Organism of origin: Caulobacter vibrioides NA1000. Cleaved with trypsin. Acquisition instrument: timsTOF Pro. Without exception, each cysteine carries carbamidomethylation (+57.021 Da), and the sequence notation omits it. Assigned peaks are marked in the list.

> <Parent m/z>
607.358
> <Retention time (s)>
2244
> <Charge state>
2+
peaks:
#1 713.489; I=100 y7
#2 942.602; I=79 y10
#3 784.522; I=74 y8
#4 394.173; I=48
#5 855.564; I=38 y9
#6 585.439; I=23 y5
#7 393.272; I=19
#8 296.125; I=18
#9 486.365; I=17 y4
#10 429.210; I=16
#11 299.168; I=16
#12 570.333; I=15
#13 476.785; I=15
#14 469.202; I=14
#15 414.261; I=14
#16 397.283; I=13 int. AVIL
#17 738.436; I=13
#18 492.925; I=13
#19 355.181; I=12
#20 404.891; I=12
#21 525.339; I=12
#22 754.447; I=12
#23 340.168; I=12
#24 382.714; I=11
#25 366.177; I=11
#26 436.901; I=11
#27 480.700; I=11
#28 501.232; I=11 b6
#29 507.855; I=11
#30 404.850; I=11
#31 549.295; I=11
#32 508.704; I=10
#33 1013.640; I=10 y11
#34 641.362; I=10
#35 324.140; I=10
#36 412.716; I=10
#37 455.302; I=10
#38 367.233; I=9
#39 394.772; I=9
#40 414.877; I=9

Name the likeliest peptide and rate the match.
EAASAAGAVILLK
Confidence: confident